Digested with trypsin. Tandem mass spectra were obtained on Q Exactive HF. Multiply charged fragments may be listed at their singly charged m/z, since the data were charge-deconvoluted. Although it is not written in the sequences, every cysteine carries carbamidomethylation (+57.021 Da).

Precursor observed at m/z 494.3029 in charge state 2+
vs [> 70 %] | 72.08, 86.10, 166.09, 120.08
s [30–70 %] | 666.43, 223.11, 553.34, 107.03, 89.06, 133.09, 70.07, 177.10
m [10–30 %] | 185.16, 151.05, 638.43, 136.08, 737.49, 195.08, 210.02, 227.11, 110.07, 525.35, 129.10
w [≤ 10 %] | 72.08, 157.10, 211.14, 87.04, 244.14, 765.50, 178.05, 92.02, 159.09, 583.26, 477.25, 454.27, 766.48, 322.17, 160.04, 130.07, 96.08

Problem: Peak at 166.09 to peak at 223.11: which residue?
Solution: The peaks are 57.02 apart, matching glycine (G) with residue mass 57.02.

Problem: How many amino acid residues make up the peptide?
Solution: Residue count: 9.

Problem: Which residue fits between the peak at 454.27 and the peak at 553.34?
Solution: The gap is 99.07, which matches valine (V), residue mass 99.07.

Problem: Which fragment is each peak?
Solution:
70.07 → immonium P
72.08 → immonium V
86.10 → immonium L/I
120.08 → immonium F
129.10 → int(VG-CO)
157.10 → int(VG)
166.09 → y1
211.14 → int(PL)
223.11 → y2
227.11 → b2-NH3
244.14 → b2
322.17 → y3
454.27 → b4
525.35 → a5
553.34 → b5
638.43 → a6
666.43 → b6
765.50 → b7

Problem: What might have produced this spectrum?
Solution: SRPLVIVGF
Certainty: almost certain
Next best: n/a

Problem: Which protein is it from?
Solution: Protein disulfide-isomerase-like protein of the testis (Pdilt, Q9DAN1), residues 168 to 176.